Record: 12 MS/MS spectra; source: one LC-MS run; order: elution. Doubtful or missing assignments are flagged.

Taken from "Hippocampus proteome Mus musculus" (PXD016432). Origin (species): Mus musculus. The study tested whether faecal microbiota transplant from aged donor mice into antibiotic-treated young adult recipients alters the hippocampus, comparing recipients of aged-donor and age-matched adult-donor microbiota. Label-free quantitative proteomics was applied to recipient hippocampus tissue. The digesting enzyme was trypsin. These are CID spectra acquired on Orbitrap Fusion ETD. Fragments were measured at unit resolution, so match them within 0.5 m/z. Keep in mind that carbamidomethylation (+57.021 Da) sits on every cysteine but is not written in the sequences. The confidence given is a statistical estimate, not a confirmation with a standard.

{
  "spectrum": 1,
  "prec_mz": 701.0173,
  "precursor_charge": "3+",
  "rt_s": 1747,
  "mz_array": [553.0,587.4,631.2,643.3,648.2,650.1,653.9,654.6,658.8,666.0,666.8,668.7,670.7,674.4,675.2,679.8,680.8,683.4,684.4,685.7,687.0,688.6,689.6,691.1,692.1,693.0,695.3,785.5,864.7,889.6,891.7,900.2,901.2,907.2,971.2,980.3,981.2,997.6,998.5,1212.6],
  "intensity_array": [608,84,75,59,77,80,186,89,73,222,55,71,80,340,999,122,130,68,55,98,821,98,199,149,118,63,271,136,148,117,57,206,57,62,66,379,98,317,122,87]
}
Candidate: [Carbamyl]-VCAGRPTPDSQSKPSETLK
Confidence in the match: very likely
Precursor error: +1.5 ppm | Explained intensity: 46% | Cleavages seen: 9 of 18 | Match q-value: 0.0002 | Protein match: Synaptojanin-1 (Synj1, Q8CHC4) | Residues: 1211-1229
Peak assignments: 674.4 is y6, 889.6 is y8, 553.0 is y10 2+, 658.8 is y12 2+, 864.7 is y16 2+, 900.2 is y17 2+, 980.3 is y18 2+, 653.9 is y18 3+, 587.4 is b5, 684.4 is b6, 785.5 is b7, 997.6 is b9, 1212.6 is b11, 971.2 is y18-H2O 2+, 650.1 is y12-H2O 2+ or b12 2+, 695.3 is p-H2O 3+, 998.5 is b9 isotope

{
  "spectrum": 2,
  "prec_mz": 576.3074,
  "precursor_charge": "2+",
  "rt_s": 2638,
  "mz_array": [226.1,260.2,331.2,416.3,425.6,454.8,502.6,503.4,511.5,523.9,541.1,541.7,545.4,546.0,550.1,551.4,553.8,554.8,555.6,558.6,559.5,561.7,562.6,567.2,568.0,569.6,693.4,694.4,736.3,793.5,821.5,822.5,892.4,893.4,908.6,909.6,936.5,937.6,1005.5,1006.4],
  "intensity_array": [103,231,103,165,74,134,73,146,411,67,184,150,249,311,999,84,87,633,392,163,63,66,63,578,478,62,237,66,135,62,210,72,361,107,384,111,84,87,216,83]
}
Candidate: [Carbamyl]-SLSQNYGVLK
Confidence in the match: very likely
Precursor error: +1.7 ppm | Explained intensity: 45% | Cleavages seen: 8 of 9 | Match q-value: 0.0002 | Protein match: Peroxiredoxin-2 (Prdx2, Q61171) | Residues: 110-119
Peak assignments: 260.2 is y2, 416.3 is y4, 693.4 is y6, 821.5 is y7, 908.6 is y8, 454.8 is y8 2+, 511.5 is y9 2+, 331.2 is b3, 736.3 is b6, 793.5 is b7, 892.4 is b8, 1005.5 is b9, 226.1 is b2-H2O, 567.2 is p-H2O 2+, 694.4 is y6 isotope, 822.5 is y7 isotope, 893.4 is b8 isotope, 909.6 is y8 isotope, 1006.4 is b9 isotope

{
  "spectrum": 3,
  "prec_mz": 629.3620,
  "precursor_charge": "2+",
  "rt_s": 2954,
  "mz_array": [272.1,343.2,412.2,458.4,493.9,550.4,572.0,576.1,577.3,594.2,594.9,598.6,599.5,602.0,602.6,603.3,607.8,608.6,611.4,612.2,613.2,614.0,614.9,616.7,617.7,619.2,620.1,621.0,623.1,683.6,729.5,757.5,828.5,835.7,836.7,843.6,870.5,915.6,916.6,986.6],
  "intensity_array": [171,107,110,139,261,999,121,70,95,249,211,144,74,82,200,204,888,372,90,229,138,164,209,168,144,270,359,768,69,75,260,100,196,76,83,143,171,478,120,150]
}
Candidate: [Carbamyl]-DLASVNNLLKK
Confidence in the match: likely
Peak assignments: 729.5 is y6, 828.5 is y7, 915.6 is y8, 458.4 is y8 2+, 986.6 is y9, 493.9 is y9 2+, 550.4 is y10 2+, 272.1 is b2, 343.2 is b3, 757.5 is b7, 870.5 is b8, 412.2 is b4-H2O, 620.1 is p-H2O 2+, 916.6 is y8 isotope

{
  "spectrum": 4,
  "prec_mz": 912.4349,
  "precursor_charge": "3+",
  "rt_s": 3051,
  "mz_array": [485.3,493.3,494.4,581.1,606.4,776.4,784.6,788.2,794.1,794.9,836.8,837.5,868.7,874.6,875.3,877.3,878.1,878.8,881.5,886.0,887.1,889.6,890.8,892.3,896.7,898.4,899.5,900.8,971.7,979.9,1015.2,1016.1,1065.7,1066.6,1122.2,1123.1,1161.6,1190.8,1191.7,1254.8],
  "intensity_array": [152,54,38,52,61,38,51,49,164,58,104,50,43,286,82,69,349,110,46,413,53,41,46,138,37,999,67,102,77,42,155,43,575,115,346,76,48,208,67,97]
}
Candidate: [Carbamyl]-ALGAHLTSICTPEEQDFVNDRYR
Confidence in the match: toss-up
Peak assignments: 784.6 is y12 2+, 971.7 is y15 2+, 1015.2 is y16 2+, 1065.7 is y17 2+, 1122.2 is y18 2+, 1254.8 is y21 2+, 836.8 is y21 3+, 874.6 is y22 3+, 493.3 is b5, 606.4 is b6, 889.6 is b9-H2O, 1190.8 is y19 2+ or b21-H2O 2+

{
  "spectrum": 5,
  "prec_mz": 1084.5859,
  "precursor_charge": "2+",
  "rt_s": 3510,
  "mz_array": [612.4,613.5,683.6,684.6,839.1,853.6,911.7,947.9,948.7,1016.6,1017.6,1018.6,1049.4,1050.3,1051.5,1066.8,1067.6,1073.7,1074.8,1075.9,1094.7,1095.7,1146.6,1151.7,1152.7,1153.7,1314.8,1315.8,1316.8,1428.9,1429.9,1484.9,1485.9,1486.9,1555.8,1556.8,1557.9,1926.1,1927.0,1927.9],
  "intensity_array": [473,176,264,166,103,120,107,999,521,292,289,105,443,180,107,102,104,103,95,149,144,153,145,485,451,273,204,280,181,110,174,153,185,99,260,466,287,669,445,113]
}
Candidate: CLPQIQLYGPTNVAPIIN[Deamidated]R
Confidence in the match: likely
Peak assignments: 1095.7 is y10, 1152.7 is y11, 1315.8 is y12, 1428.9 is y13, 1556.8 is y14, 947.9 is y17 2+, 612.4 is b5, 853.6 is b7, 1016.6 is b8, 1073.7 is b9, 1484.9 is b13, 1555.8 is b14, 1075.9 is p-H2O 2+, 1153.7 is y11 isotope, 1316.8 is y12 isotope, 1557.9 is y14 isotope

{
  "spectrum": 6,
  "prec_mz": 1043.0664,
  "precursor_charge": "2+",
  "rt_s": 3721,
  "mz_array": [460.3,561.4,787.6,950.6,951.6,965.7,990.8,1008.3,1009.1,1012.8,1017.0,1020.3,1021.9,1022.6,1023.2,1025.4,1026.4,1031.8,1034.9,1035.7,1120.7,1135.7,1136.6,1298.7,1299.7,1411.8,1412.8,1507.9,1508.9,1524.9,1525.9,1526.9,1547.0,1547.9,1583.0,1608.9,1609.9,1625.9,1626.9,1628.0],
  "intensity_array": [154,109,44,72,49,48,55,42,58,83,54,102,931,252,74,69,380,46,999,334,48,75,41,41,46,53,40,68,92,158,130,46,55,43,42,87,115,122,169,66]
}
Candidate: [Carbamyl]-REPLPSLEAVYLITPSEK
Confidence in the match: long shot
Peak assignments: 460.3 is y4, 561.4 is y5, 787.6 is y7, 950.6 is y8, 1120.7 is y10, 1547.0 is y14, 965.7 is b8, 1135.7 is b10, 1298.7 is b11, 1411.8 is b12, 1524.9 is b13, 1625.9 is b14, 1507.9 is b13-NH3, 1608.9 is b14-NH3, 951.6 is y8 isotope, 1136.6 is b10 isotope, 1412.8 is b12 isotope, 1525.9 is b13 isotope, 1547.9 is y14 isotope

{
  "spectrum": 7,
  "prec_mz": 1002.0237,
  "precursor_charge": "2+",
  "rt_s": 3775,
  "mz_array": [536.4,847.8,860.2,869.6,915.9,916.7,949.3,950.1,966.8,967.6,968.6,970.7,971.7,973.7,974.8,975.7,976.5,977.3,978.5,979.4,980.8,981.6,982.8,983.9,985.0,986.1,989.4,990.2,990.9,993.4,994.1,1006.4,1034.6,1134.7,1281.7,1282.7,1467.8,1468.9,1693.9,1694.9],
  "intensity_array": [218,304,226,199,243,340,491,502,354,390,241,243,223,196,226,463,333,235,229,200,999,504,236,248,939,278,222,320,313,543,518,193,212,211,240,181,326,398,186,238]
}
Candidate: [Carbamyl]-EIHLWFKPEELIDYK
Confidence in the match: long shot
Peak assignments: 1006.4 is y8, 1134.7 is y9, 1281.7 is y10, 1467.8 is y11, 915.9 is y14 2+, 536.4 is b4, 869.6 is b6, 1693.9 is b13, 989.4 is y8-NH3, 993.4 is p-H2O 2+, 1282.7 is y10 isotope, 1694.9 is b13 isotope

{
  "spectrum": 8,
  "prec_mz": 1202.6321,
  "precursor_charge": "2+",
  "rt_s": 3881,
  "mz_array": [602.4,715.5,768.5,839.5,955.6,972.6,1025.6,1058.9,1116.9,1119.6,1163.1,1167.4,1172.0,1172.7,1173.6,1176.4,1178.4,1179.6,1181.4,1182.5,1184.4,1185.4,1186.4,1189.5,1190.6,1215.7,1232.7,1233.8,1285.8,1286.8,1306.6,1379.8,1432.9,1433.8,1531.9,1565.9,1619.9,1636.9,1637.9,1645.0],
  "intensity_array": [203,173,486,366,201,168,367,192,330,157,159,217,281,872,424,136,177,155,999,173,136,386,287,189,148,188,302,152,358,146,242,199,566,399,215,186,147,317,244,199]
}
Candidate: [Carbamyl]-ESKKEDLVFIFWAPENAPLK
Confidence in the match: long shot
Could also be: ESK[Carbamyl]KEDLVFIFWAPENAPLK (long shot); ESKK[Carbamyl]EDLVFIFWAPENAPLK (long shot)
The doubt is over which residue is modified.
Peak assignments, taking the likeliest candidate: 768.5 is y7, 839.5 is y8, 1025.6 is y9, 1172.7 is y10, 1285.8 is y11, 1432.9 is y12, 1531.9 is y13, 1645.0 is y14, 1116.9 is y19 2+, 972.6 is b8, 1119.6 is b9, 1232.7 is b10, 1379.8 is b11, 1565.9 is b12, 1636.9 is b13, 955.6 is b8-NH3, 1215.7 is b10-NH3, 1619.9 is b13-NH3, 1173.6 is y10 isotope, 1233.8 is b10 isotope, 1286.8 is y11 isotope, 1433.8 is y12 isotope, 1637.9 is b13 isotope

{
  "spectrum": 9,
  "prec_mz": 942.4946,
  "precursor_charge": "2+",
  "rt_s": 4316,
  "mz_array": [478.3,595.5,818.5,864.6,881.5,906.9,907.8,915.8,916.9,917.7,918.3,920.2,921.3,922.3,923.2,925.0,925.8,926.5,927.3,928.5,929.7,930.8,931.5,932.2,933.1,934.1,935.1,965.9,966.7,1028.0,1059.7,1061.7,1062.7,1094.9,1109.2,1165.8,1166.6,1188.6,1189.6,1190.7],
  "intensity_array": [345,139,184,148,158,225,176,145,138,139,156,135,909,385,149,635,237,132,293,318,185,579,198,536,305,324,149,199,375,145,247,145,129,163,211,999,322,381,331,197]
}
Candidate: [Carbamyl]-LQGQLLSIEHEVEAFK
Confidence in the match: long shot
Could also be: KWHMAYHGSSVAVVRR (long shot)
Another sequence also explains some of the peaks.
Peak assignments, taking the likeliest candidate: 1188.6 is y10, 864.6 is y15 2+, 1189.6 is y10 isotope

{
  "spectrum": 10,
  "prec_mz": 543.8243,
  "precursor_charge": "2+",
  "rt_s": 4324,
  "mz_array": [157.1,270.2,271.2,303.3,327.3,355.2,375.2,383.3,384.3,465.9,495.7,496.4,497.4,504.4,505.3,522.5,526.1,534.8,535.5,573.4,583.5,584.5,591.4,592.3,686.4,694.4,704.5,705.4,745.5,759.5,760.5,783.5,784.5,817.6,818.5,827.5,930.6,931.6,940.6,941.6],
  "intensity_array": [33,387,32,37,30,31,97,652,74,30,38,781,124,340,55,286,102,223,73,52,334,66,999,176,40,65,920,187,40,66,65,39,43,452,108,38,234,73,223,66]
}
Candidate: [Carbamyl]-ILLISEDLK
Confidence in the match: very likely
Precursor error: +0.8 ppm | Explained intensity: 89% | Cleavages seen: 8 of 8 | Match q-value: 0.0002 | Protein match: Peptidyl-prolyl cis-trans isomerase D (Ppid, Q9CR16) | Residues: 219-227
Peak assignments: 375.2 is y3, 504.4 is y4, 591.4 is y5, 704.5 is y6, 817.6 is y7, 930.6 is y8, 465.9 is y8 2+, 157.1 is b1, 270.2 is b2, 383.3 is b3, 496.4 is b4, 583.5 is b5, 827.5 is b7, 940.6 is b8, 573.4 is y5-H2O, 686.4 is y6-H2O, 694.4 is b6-H2O, 355.2 is a3, 534.8 is p-H2O 2+, 384.3 is b3 isotope, 497.4 is b4 isotope, 505.3 is y4 isotope, 584.5 is b5 isotope, 592.3 is y5 isotope, 705.4 is y6 isotope, 818.5 is y7 isotope, 931.6 is y8 isotope, 941.6 is b8 isotope

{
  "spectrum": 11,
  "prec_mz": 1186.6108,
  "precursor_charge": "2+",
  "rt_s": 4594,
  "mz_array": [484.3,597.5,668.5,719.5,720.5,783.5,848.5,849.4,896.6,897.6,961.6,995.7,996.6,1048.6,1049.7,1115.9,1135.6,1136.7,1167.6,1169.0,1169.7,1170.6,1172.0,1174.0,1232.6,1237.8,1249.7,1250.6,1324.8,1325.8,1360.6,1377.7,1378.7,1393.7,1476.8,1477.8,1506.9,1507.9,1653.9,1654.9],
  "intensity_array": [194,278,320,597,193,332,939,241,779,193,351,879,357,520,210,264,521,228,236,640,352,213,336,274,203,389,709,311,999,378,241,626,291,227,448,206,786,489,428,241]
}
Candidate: [Carbamyl]-VVELLADIVQNSSLEDSQIEK
Confidence in the match: very likely
Precursor error: -2.0 ppm | Explained intensity: 88% | Cleavages seen: 13 of 20 | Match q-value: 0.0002 | Protein match: Cytochrome b-c1 complex subunit 1, mitochondrial (Uqcrc1, Q9CZ13) | Residues: 143-163
Peak assignments: 719.5 is y6, 848.5 is y7, 961.6 is y8, 1048.6 is y9, 1135.6 is y10, 1249.7 is y11, 1377.7 is y12, 1476.8 is y13, 1115.9 is y20 2+, 484.3 is b4, 597.5 is b5, 668.5 is b6, 783.5 is b7, 896.6 is b8, 995.7 is b9, 1237.8 is b11, 1324.8 is b12, 1653.9 is b15, 1232.6 is y11-NH3, 1360.6 is y12-NH3, 1393.7 is b13-H2O, 1506.9 is b14-H2O, 720.5 is y6 isotope, 849.4 is y7 isotope, 897.6 is b8 isotope, 996.6 is b9 isotope, 1049.7 is y9 isotope, 1136.7 is y10 isotope, 1250.6 is y11 isotope, 1325.8 is b12 isotope, 1378.7 is y12 isotope, 1477.8 is y13 isotope, 1507.9 is b14-H2O isotope, 1654.9 is b15 isotope

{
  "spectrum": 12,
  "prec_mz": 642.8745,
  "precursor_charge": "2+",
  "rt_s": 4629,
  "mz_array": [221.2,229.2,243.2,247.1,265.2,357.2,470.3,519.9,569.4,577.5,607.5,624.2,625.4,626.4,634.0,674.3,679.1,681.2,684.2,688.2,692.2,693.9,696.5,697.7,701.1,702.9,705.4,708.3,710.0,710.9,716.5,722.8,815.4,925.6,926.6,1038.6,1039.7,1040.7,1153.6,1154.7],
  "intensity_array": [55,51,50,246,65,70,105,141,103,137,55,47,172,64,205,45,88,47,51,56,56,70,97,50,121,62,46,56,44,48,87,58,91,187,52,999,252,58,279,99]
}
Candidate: [Carbamyl]-SLLLVDQLIDL
Confidence in the match: likely
Peak assignments: 247.1 is y2, 716.5 is y6, 815.4 is y7, 1154.7 is y10, 357.2 is b3, 470.3 is b4, 569.4 is b5, 925.6 is b8, 1038.6 is b9, 1153.6 is b10, 229.2 is y2-H2O, 634.0 is p-H2O 2+, 926.6 is b8 isotope, 1039.7 is b9 isotope